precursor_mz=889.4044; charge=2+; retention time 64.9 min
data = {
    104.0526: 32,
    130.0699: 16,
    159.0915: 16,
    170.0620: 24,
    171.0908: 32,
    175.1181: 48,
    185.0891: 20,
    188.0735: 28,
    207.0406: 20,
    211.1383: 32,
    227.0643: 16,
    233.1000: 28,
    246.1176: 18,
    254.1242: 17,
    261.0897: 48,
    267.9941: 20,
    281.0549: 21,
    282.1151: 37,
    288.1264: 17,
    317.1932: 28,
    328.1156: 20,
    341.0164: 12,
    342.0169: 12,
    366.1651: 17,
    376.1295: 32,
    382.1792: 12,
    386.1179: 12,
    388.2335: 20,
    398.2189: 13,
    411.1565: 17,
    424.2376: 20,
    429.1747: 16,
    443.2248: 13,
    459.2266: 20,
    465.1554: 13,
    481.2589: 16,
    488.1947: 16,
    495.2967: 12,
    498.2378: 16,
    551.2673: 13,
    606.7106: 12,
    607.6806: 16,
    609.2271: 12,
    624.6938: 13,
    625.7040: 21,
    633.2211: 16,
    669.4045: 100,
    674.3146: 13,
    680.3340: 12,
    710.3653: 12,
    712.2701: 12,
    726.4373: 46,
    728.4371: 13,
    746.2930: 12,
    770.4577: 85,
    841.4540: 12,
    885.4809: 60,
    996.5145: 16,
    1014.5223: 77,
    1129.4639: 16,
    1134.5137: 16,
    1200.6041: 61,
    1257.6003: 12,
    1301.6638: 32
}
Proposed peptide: MEDTTWEDTPIAAAAR - 99%
PTMs: none | Elemental formula: C75H116N20O28S | Calculated monoisotopic mass: 1776.7989 Da | Error: -2.6 ppm | Share of listed intensity explained: 44% | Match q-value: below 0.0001 | From protein: AAA domain-containing protein (cgR_2985, A0AB72VEJ5) | Protein's organism: Corynebacterium glutamicum | Neutral mass: 1776.794 Da
Fragment matches: y1 at 175.1181, y3 at 317.1932, y4 at 388.2335, y7 at 669.4045, y8 at 770.4577, y9 at 885.4809, y10 at 1014.5223, y11 at 1200.6041, y12 at 1301.6638, b2 at 261.0897, y10-H2O at 996.5145, b6-H2O at 746.2930, a2 at 233.1000, PIAAAA internal at 495.2967, imm. M at 104.0526, imm. W at 159.0915

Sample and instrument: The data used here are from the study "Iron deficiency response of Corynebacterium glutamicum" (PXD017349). Taxon: Corynebacterium glutamicum ATCC 13032. The peptides result from digestion with trypsin. Instrument for these spectra: TripleTOF 6600.